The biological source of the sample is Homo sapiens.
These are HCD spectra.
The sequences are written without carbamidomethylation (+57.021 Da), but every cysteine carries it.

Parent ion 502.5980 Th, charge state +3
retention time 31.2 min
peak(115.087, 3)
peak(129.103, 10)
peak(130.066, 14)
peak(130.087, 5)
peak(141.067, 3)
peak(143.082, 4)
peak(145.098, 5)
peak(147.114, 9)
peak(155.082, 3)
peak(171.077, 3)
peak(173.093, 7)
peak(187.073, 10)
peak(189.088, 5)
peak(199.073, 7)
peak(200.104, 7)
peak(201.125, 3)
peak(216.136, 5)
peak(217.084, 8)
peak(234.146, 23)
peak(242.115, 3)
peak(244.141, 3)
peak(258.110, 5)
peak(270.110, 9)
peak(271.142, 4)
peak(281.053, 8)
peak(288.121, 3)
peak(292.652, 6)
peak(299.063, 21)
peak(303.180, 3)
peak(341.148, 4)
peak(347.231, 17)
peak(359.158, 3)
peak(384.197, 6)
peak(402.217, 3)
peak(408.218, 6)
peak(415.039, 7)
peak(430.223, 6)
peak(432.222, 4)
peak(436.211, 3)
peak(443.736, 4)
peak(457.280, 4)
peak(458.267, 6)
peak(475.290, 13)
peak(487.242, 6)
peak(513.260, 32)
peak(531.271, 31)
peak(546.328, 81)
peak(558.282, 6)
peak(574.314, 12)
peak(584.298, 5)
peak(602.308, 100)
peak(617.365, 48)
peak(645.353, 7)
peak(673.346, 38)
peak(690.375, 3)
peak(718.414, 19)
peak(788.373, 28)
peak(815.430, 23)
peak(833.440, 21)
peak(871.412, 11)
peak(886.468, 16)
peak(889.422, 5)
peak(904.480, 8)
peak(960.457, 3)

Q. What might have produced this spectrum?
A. RSWTAADTAAQISK
Posterior probability: 99%
Close rivals: -

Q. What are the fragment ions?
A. AA-CO internal at 115.087 | y1-H2O at 129.103 | y1-NH3 at 130.087 | AA internal at 143.082 | TA-CO internal at 145.098 | y1 at 147.114 | TA-H2O internal at 155.082 | TA internal at 173.093 | AD internal at 187.073 | DT-CO internal at 189.088 | DT-H2O internal at 199.073 | AQ internal at 200.104 | IS internal at 201.125 | y2-H2O at 216.136 | DT internal at 217.084 | y2 at 234.146 | b2 at 244.141 | AAD internal at 258.110 | ADT-H2O internal at 270.110 | AAQ internal at 271.142 | ADT internal at 288.121 | b5-H2O²⁺ at 292.652 | y3 at 347.231 | TAAD internal at 359.158 | y8-H2O²⁺ at 408.218 | b3 at 430.223 | b8-H2O²⁺ at 436.211 | y9-H2O²⁺ at 443.736 | y4-H2O at 457.280 | y4-NH3 at 458.267 | y4 at 475.290 | b4-H2O at 513.260 | b4 at 531.271 | y5 at 546.328 | a5 at 574.314 | b5-H2O at 584.298 | b5 at 602.308 | y6 at 617.365 | a6 at 645.353 | b6 at 673.346 | y7 at 718.414 | b7 at 788.373 | y8-H2O at 815.430 | y8 at 833.440 | b8-H2O at 871.412 | y9-H2O at 886.468 | b8 at 889.422 | y9 at 904.480 | b9 at 960.457